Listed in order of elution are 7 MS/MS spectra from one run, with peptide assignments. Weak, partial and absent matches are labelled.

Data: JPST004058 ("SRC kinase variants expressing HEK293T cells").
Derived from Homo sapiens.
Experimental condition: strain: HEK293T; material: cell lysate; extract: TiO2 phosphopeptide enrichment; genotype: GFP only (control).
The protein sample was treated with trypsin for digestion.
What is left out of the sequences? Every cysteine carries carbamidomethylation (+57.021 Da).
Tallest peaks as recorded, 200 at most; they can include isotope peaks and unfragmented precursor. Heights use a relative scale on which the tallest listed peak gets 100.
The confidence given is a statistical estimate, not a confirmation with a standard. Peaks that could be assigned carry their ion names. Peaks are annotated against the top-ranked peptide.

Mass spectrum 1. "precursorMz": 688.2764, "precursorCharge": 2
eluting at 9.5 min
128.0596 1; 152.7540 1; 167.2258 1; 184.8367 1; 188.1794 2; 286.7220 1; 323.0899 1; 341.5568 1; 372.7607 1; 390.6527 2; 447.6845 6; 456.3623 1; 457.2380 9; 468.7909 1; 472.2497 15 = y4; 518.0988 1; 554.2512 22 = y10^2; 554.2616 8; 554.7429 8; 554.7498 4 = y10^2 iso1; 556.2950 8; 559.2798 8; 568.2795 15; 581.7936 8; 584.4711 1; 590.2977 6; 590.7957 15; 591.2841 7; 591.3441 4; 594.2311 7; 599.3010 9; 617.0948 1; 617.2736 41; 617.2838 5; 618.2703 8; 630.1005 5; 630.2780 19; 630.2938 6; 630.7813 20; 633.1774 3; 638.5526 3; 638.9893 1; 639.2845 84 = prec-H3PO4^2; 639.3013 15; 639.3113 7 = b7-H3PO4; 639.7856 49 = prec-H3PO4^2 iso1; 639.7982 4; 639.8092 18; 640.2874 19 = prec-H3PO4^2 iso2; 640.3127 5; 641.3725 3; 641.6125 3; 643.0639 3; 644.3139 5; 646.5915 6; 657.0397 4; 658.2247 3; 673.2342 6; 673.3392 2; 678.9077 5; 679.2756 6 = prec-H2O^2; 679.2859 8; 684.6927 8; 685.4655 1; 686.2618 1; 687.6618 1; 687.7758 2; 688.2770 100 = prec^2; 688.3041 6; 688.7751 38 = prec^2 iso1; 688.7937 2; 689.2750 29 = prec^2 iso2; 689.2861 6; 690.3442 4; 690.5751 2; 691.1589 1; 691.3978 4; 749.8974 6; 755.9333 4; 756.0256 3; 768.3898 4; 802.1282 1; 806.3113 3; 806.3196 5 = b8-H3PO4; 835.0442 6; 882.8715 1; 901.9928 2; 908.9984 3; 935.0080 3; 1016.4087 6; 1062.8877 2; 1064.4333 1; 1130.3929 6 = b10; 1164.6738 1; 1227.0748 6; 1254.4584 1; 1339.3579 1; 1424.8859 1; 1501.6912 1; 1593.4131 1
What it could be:
* TS[Phospho]PGGRTS[Phospho]PEAR - low, 45%
* TS[Phospho]PGGRT[Phospho]SPEAR - very low, 20%
* T[Phospho]SPGGRTS[Phospho]PEAR - very low, 15%
* T[Phospho]SPGGRT[Phospho]SPEAR - very low, 5%
The fragments leave the site open.
Taxon: Homo sapiens; Observed mass: 1374.538 Da

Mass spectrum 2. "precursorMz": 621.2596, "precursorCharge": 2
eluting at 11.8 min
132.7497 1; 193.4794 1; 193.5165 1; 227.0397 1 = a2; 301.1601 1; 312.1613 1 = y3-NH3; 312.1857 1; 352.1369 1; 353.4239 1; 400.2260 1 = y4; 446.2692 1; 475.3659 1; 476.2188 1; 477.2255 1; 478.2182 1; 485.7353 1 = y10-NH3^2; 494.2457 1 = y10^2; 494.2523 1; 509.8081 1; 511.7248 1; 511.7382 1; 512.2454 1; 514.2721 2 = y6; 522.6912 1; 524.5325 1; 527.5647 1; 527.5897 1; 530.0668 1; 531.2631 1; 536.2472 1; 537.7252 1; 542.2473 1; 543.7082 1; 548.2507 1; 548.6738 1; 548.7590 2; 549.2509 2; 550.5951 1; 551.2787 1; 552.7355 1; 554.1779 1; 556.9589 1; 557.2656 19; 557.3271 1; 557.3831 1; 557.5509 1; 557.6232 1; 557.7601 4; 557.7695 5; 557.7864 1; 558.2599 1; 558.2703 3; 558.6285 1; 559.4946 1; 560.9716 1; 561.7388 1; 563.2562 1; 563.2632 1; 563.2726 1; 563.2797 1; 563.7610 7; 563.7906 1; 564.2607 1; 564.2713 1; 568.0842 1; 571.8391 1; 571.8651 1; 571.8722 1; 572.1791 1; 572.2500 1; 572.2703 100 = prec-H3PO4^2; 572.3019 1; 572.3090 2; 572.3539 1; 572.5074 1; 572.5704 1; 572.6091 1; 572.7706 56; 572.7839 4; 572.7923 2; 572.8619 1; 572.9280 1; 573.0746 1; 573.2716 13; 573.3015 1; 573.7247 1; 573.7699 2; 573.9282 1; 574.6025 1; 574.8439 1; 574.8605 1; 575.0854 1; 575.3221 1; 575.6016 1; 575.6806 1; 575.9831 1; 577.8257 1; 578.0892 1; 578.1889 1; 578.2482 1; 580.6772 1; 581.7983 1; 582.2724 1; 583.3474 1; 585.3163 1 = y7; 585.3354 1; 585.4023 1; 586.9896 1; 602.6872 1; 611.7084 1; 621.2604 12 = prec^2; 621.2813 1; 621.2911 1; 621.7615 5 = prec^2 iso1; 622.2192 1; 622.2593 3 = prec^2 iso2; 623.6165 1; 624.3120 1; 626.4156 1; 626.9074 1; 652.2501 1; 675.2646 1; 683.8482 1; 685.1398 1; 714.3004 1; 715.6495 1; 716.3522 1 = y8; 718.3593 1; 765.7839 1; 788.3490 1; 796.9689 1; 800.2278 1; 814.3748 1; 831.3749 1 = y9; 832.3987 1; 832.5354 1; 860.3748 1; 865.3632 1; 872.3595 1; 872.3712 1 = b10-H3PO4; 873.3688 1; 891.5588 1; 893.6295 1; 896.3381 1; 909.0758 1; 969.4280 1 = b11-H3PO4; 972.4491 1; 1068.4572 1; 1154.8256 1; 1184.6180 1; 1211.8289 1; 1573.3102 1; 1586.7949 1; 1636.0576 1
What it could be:
* S[Phospho]SRDMAGGAGPR - very low, 30%
* SS[Phospho]RDMAGGAGPR - very low, 30%
The fragments leave the site open.
Observed mass: 1240.505 Da

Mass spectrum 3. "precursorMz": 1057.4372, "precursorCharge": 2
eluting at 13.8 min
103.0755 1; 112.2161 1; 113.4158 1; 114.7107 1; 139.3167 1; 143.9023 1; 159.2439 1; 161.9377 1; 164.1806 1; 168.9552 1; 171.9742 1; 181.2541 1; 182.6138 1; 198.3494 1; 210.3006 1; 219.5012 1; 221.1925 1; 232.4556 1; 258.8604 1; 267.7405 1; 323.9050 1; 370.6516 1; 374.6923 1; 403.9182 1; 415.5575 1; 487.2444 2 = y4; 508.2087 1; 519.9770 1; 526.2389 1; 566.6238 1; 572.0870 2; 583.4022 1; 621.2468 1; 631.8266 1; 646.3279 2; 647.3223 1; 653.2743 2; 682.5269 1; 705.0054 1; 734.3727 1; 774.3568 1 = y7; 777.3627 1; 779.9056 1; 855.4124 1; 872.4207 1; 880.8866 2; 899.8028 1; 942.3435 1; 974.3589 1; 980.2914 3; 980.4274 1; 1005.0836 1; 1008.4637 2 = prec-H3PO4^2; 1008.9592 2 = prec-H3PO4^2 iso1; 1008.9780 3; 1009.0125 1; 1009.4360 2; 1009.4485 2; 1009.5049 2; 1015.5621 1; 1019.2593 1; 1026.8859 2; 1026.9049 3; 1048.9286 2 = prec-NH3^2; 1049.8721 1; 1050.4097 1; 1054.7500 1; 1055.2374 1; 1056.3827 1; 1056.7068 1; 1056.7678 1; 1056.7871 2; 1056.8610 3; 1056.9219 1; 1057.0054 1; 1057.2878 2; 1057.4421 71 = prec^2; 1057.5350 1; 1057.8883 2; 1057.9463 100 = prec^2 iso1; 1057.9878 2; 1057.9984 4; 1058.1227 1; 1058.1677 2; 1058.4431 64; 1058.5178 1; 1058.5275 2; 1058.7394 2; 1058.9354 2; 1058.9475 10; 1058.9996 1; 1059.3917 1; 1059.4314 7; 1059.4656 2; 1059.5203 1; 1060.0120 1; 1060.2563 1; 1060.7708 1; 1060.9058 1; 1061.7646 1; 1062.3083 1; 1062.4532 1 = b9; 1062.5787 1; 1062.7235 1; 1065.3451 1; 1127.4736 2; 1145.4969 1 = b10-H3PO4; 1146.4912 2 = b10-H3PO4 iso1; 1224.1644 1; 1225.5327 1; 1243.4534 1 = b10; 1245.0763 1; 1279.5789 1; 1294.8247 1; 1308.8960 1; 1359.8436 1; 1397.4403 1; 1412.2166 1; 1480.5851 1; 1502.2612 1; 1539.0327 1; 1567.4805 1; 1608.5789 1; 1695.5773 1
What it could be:
* [Gln->pyro-Glu]-QEDTENHPKT[Phospho]PESAPENK - low, 55%
Observed mass: 2112.860 Da

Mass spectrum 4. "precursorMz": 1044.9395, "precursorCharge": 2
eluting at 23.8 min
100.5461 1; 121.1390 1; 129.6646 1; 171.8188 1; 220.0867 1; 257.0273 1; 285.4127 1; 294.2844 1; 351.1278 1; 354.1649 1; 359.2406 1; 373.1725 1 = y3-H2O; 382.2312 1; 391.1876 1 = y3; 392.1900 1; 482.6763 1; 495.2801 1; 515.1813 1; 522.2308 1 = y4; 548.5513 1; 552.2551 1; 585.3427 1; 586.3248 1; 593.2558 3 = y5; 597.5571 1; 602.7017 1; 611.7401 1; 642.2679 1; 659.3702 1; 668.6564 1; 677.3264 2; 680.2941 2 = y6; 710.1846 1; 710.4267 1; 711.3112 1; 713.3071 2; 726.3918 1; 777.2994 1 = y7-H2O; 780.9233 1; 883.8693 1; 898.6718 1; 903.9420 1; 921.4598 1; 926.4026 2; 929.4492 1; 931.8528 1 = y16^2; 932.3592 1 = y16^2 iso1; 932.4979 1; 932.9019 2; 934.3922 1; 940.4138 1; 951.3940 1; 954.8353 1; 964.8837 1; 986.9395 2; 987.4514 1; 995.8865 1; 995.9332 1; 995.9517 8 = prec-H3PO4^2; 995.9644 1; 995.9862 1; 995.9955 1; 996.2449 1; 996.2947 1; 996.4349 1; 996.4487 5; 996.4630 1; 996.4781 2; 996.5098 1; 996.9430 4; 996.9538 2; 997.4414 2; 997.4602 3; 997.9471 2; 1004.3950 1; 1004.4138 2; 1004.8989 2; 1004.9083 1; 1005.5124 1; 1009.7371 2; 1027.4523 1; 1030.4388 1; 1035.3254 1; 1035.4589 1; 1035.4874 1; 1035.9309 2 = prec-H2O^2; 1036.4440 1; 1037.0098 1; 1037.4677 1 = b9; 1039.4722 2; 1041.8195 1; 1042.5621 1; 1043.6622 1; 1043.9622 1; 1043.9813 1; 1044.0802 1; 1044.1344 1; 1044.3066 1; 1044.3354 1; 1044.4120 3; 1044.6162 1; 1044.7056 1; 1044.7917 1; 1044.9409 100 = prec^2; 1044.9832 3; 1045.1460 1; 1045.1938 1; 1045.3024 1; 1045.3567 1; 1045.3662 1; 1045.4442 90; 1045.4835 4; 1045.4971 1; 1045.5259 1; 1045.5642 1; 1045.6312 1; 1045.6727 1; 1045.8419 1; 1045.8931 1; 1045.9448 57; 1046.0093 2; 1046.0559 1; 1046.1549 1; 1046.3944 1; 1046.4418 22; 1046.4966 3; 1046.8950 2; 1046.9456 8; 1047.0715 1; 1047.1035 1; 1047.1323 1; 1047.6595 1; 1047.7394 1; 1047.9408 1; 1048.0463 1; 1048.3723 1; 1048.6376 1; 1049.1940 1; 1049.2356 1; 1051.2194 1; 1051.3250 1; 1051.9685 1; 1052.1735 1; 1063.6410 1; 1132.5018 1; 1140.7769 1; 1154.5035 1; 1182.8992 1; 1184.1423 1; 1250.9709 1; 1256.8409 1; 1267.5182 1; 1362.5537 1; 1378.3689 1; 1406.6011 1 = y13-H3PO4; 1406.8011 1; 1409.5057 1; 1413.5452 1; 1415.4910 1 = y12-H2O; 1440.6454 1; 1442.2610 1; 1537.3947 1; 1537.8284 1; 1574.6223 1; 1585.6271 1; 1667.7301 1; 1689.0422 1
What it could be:
* LIKDDAS[Phospho]DVQEDSAMEDK - high, 90%
Calculated mass: 2087.8606 Da; Mass error: +1.8 ppm; Explained intensity: 29%; Taxon: Homo sapiens; Observed mass: 2087.864 Da

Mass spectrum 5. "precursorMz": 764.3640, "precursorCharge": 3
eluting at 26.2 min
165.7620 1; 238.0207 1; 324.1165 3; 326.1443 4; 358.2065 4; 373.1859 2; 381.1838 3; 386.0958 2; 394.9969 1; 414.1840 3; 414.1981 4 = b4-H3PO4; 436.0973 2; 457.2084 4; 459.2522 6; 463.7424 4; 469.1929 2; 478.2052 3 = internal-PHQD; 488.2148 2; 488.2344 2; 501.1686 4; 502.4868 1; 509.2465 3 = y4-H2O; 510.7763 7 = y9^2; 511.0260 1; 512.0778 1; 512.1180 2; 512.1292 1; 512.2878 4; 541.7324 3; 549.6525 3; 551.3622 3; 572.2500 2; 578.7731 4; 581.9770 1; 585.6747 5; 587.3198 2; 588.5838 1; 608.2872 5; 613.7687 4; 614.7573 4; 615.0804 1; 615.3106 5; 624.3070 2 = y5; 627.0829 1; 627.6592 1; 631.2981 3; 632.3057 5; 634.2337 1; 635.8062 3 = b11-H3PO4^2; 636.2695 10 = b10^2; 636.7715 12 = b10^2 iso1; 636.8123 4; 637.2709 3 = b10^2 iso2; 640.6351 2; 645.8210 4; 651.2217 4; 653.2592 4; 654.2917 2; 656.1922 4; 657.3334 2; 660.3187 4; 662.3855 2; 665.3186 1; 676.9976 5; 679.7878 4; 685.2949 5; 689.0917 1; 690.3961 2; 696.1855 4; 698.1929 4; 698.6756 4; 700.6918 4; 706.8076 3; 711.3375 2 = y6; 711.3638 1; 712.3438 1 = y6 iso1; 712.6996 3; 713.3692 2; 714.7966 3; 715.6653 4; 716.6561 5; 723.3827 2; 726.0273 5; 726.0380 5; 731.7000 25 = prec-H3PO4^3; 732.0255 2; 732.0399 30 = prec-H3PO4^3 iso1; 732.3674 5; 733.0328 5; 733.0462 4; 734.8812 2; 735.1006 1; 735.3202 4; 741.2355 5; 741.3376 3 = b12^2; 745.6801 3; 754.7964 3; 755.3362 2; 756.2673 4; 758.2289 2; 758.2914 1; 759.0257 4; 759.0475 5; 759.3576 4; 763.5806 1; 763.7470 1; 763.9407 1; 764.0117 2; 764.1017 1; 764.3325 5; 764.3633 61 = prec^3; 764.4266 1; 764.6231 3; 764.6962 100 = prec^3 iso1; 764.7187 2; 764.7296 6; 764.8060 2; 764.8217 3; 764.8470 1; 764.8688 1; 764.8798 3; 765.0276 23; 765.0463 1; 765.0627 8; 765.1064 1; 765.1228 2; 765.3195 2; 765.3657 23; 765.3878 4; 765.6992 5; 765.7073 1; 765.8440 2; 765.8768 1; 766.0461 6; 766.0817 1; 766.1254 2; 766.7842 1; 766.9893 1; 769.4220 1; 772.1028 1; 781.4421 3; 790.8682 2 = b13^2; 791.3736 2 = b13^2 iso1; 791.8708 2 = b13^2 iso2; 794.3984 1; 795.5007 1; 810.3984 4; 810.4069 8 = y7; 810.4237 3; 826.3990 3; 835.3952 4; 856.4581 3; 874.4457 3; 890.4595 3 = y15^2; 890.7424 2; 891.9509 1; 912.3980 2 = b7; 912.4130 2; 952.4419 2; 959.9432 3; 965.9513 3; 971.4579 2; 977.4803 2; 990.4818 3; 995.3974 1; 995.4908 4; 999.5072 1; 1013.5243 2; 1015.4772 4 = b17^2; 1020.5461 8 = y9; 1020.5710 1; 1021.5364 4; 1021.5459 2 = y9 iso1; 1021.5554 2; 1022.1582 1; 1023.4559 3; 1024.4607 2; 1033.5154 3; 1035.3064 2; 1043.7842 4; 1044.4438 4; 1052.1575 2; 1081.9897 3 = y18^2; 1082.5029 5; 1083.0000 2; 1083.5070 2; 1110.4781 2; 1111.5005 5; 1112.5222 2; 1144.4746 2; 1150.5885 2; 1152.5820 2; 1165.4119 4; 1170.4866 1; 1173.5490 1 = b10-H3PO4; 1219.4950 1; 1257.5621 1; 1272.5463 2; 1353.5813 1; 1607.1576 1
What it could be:
* KSES[Phospho]PFRETEPLVSPHQDK - moderate, 70%
* KS[Phospho]ESPFRETEPLVSPHQDK - very low, 15%
The fragments leave the site open.
Taxon: Homo sapiens; Observed mass: 2290.070 Da

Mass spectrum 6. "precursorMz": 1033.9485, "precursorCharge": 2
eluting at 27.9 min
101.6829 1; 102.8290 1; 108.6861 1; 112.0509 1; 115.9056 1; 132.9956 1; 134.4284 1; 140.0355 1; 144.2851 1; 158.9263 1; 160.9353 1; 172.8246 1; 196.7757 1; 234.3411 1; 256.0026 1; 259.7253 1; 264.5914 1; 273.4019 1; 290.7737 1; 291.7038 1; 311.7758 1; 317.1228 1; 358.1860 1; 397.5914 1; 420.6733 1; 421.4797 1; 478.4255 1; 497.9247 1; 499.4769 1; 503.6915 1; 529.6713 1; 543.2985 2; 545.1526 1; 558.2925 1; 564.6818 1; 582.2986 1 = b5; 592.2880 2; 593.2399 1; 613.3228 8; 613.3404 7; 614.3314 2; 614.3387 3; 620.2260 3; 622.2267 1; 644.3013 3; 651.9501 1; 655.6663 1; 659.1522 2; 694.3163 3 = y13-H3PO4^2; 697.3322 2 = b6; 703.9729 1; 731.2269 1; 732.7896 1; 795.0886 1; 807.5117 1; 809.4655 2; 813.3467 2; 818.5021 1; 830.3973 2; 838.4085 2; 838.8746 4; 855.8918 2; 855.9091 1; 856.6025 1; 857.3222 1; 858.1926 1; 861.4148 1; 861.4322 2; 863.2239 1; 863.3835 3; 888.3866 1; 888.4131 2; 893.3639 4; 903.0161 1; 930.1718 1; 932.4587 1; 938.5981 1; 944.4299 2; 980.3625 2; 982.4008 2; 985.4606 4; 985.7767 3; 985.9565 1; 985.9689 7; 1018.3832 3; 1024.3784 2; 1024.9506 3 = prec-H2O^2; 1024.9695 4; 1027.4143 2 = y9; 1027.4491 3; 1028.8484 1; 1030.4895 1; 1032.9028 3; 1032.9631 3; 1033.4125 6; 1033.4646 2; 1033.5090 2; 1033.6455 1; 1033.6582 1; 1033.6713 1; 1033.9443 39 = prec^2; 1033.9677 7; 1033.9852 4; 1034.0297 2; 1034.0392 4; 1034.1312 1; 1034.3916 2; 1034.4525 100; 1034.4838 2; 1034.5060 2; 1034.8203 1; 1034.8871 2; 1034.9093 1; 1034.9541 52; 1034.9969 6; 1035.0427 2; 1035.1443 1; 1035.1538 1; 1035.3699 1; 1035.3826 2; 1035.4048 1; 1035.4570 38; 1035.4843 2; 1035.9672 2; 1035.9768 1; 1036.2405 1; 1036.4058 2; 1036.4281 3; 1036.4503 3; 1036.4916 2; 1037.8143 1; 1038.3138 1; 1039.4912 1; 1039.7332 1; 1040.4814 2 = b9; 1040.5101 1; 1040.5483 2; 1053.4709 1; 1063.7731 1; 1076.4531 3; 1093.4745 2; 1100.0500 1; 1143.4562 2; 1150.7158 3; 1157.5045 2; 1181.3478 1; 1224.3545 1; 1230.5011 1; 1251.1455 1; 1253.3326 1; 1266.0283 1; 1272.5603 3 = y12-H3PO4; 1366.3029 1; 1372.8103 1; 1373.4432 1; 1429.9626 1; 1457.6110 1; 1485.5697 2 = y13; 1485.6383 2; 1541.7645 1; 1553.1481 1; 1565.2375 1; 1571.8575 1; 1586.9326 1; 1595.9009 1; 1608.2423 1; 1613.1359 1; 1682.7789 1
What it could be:
* TMIVHDDVES[Phospho]EPAMTPSK - very low, 30%
* TMIVHDDVESEPAMTPS[Phospho]K - very low, 20%
* TMIVHDDVESEPAMT[Phospho]PSK - very low, 15%
The fragments leave the site open.
Observed mass: 2065.882 Da

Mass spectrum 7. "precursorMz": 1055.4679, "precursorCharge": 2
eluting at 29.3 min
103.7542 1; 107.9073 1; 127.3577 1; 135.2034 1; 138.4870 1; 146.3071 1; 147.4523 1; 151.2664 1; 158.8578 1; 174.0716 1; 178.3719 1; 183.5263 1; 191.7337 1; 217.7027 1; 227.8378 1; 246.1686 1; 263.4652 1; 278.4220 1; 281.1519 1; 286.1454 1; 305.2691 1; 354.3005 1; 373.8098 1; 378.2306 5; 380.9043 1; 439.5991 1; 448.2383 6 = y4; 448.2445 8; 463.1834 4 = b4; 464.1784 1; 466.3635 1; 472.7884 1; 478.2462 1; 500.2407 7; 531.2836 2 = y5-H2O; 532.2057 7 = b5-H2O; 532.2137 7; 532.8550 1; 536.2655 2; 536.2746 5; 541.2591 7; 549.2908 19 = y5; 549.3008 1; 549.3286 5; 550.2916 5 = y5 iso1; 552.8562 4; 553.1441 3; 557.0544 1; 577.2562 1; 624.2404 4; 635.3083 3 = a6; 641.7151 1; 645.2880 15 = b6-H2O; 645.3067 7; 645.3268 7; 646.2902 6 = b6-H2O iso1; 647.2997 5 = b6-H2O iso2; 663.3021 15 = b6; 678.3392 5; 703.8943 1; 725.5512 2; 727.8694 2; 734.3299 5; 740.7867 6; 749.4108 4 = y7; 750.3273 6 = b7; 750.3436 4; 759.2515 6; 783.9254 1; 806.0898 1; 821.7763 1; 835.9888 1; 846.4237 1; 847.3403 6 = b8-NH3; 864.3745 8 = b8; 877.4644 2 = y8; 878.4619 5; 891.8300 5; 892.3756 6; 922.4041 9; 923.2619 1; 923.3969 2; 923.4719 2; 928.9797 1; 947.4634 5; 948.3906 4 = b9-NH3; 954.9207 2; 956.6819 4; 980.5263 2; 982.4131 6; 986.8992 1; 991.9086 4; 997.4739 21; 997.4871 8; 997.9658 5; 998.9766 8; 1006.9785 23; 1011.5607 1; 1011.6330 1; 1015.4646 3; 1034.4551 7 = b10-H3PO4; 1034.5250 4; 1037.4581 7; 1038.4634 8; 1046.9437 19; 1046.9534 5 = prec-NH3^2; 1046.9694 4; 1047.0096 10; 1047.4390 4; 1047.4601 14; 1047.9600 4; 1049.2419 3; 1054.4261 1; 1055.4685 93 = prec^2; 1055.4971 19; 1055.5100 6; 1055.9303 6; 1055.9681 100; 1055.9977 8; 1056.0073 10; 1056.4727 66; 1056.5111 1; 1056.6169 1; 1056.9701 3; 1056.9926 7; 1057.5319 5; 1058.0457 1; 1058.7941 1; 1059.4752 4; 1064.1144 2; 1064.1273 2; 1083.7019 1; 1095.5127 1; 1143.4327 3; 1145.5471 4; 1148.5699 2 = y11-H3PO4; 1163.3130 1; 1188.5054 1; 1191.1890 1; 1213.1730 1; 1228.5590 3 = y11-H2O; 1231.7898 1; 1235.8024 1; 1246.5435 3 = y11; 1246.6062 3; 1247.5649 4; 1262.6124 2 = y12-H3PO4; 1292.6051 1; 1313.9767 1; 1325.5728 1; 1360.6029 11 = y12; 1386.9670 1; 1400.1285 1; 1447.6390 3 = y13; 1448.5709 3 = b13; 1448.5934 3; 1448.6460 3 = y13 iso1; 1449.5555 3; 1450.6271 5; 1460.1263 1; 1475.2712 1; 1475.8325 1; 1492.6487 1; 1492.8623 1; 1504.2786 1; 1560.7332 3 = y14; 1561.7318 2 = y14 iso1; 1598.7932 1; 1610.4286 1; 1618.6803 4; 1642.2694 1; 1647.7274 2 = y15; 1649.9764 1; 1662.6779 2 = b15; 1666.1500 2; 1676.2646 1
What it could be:
* TTMESISNTS[Phospho]TQSLTAETK - low, 50%
* TTMESISNTST[Phospho]QSLTAETK - very low, 35%
* TTMESISNT[Phospho]STQSLTAETK - very low, 15%
The fragments leave the site open.
Taxon: Homo sapiens; Observed mass: 2108.921 Da